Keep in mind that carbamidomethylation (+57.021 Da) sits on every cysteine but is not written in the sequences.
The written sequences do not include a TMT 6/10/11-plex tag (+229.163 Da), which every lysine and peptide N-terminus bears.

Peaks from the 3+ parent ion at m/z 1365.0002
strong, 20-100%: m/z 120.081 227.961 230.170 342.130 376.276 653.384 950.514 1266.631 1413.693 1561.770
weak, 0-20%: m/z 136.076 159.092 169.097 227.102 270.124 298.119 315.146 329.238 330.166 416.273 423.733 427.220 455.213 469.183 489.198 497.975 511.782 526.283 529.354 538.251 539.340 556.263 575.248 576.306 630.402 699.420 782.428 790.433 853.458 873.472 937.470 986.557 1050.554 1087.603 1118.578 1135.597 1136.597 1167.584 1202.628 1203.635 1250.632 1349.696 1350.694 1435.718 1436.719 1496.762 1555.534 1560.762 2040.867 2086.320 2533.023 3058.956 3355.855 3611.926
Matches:
- VSLTCM[+15.9949]ITDFFPEDITVEWQWNGQPAENYK (confidence 0.99)
Mods: oxidation on M6 | Calculated monoisotopic mass: 4091.9691 Da | Error: +2.4 ppm | Bonds covered: 18 of 29 | Neutral mass: 4091.979 Da | Order not fixed by the main ion series: T8-D9, P12-Q20, W21-N22, G23-Q24
Ions assigned:
imm F: 120.081
imm Y: 136.076
imm W: 159.092
int PA: 169.097
int PE: 227.102
cleaved tag: 230.170
int WQ: 315.146
b1: 329.238
int ITD: 330.166
int PED: 342.130
y1: 376.276
b2: 416.273
int PEDI: 455.213
int FPED: 489.198
b3: 529.354
y2: 539.340
int PEDIT: 556.263
int PAENY: 575.248
b4: 630.402
y3: 653.384
y4: 782.428
b5: 790.433
y5: 853.458
b6-CH4SO: 873.472
b6: 937.470
y6: 950.514
b7-CH4SO: 986.557
b7: 1050.554
b8-CH4SO: 1087.603
y8-NH3: 1118.578
y8: 1135.597
y8 13C: 1136.597
b9-CH4SO: 1202.628
b9-CH4SO 13C: 1203.635
b9: 1266.631
b10-CH4SO: 1349.696
b10-CH4SO 13C: 1350.694
b10: 1413.693
y10: 1435.718
y10 13C: 1436.719
b11-CH4SO: 1496.762
b11: 1560.762
b11 13C: 1561.770

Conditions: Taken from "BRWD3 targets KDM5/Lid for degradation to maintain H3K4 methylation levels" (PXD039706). The sample under study is from Drosophila melanogaster. Experimental condition: material: embryos; time: 18-24 h after egg laying; extract: anti-HA immunoprecipitation; mixed conditions: BRWD3-HA IP and Oregon-R control IP, 3 replicates each. Enzyme: trypsin. Mass spectrometer: Orbitrap Fusion. Fragmentation method: HCD.